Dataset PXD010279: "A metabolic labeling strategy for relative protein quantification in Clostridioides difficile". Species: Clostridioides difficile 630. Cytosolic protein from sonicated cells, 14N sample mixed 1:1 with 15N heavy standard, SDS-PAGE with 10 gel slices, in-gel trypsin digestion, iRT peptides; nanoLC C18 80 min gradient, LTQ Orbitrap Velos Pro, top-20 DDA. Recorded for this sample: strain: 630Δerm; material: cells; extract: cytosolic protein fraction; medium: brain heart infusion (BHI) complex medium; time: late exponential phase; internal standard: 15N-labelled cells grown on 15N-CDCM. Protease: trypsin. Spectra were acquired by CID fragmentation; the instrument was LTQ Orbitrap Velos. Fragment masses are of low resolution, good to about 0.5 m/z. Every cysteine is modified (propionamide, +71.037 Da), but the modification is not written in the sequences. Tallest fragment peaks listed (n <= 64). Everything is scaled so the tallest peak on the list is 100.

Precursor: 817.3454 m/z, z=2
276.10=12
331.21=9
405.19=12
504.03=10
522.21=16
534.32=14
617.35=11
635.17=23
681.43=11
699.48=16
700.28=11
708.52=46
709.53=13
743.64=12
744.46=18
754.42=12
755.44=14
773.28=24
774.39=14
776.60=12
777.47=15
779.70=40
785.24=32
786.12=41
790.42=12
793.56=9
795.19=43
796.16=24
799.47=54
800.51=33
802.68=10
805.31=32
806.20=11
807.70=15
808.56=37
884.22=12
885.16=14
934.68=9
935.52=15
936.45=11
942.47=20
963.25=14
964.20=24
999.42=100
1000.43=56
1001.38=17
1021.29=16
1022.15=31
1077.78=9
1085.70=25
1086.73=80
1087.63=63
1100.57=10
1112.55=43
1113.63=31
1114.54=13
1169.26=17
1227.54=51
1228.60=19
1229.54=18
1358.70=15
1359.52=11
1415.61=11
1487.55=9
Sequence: FAGMDLGM(ox)NFEEEK - firm, 99%
Modifications: oxidation on M8
Calculated mass: 1632.6800 Da
Matched intensity: 44%
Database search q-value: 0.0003
Neutral mass: 1632.676 Da
Residues whose order the peaks leave open: F1-A2, G3-M4
Labelled peaks: y2 or b3 (276.10) | y3 (405.19) | b5 (522.21) | y4 (534.32) | b6-H2O (617.35) | b6 (635.17) | y5 (681.43) | y12-H2O++ (699.48) | y12++ (708.52) | y6 (795.19) | y6 13C (796.16) | prec-H2O++ (808.56) | y7 (942.47) | y8 (999.42) | y8 13C (1000.43) | b10 (1100.57) | y9 (1112.55) | y9 13C (1113.63) | y10 (1227.54) | y10 13C (1228.60) | b11 (1229.54) | y11 or b12 (1358.70) | y12 (1415.61) | b13 (1487.55)